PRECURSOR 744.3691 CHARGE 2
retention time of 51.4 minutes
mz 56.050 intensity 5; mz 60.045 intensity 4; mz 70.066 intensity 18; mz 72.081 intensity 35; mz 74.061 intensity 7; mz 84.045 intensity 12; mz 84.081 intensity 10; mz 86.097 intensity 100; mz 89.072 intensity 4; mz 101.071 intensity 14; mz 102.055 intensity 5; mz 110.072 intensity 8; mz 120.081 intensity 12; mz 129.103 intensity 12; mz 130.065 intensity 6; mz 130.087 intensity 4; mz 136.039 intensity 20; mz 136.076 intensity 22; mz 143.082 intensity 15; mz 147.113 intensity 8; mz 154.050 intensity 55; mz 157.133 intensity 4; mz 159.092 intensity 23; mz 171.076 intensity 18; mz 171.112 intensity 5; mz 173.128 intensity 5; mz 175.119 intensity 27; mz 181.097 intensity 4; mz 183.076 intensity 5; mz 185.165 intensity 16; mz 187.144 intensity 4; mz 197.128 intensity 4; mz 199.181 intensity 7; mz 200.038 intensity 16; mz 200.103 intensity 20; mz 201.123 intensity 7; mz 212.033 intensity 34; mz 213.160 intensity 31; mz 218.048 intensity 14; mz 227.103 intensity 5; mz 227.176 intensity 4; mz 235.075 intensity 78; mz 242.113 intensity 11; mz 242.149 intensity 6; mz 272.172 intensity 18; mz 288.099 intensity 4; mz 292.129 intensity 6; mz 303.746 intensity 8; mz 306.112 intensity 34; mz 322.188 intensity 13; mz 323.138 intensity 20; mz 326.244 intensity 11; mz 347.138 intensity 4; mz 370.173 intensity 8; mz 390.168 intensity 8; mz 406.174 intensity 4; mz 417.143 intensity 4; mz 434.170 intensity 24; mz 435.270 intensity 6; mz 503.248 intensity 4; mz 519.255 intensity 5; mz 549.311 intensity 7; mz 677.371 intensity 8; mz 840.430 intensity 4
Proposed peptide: SM[Oxidation]AQITYQNLFR (confidence 99%)
Modifications: oxidation on M2
Mass error: -0.1 ppm
Matched intensity: 47%
Backbone bonds with an ion: 9 of 11
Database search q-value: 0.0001
From protein: Protein translocase subunit SecA (secA, A0ABM9MYS3)
Position in protein: 381-392
Species: Fructobacillus tropaeoli
Observed mass: 1486.724 Da
Order taken from the database: S1-M2, I5-T6
Peak assignments:
a1+	60.045
immonium T	74.061
immonium Q-NH3	84.045
immonium L/I	86.097
immonium Q	101.071
immonium F	120.081
immonium Y	136.076
b2-CH4SO+	171.076
y1+	175.119
b2+	235.075
b3-CH4SO+	242.113
b3-H2O+	288.099
b3+	306.112
y2+	322.188
internal M[Oxidation]AQ	347.138
b4-CH4SO+	370.173
a4+	406.174
b4-NH3+	417.143
b4+	434.170
y3+	435.270
internal YQNL	519.255
y4+	549.311
y5+	677.371
y6+	840.430

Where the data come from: The sample comes from Fructobacillus tropaeoli. The sample: strain: CRL 2034; material: cell-free extract; medium: MRSf; time: 24 h growth; extract: size-exclusion chromatography selenium peak fraction, trypsin digest. Protease used: trypsin. Measured on Q Exactive HF (HCD).